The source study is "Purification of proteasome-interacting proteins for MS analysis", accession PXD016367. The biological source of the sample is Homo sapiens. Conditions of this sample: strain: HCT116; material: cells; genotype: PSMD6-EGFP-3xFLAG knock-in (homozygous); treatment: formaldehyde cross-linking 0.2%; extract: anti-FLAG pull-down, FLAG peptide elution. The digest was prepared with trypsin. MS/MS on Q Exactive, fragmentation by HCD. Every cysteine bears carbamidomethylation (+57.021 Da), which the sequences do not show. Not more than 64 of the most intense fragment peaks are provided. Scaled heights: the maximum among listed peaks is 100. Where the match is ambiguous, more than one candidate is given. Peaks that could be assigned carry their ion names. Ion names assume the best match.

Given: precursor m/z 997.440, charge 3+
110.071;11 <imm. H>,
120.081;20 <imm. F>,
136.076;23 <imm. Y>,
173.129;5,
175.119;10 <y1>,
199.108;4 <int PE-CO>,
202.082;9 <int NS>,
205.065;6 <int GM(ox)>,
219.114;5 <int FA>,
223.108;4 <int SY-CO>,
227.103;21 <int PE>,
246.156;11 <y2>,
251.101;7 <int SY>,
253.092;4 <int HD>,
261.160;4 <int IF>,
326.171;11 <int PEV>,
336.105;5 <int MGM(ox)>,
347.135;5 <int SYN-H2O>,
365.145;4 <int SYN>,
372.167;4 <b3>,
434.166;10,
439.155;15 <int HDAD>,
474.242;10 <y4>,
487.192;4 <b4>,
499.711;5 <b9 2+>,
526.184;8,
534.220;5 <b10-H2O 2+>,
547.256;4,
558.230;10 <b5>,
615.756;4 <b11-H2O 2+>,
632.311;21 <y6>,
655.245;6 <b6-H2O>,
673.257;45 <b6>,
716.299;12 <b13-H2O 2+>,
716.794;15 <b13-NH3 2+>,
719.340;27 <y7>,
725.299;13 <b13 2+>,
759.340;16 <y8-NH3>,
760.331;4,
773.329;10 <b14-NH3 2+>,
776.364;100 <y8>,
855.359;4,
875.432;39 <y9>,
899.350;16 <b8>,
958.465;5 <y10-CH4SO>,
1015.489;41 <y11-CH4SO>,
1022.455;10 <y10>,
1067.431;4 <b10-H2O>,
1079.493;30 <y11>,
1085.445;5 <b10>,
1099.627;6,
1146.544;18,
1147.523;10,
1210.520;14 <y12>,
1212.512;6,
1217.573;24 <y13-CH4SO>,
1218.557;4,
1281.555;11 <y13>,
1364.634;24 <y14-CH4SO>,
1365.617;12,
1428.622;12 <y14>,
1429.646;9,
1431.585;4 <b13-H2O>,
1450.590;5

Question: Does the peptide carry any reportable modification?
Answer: Yes, modified as follows: oxidation on M19.

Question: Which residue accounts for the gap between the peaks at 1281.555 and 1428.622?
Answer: Difference 147.067, in line with phenylalanine (F) (residue mass 147.068).

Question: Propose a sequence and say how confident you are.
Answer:
* FSHDADPEVSYNSIFAMGM(ox)VGSGTNNAR (99%)

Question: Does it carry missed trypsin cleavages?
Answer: No missed cleavages.

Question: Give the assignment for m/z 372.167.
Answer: The signal at m/z 372.167 is annotated b3: the first 3 residues (FSH), charge 1+.

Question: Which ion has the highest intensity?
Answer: m/z 776.364: y8, the last 8 residues (GSGTNNAR), charge 1+.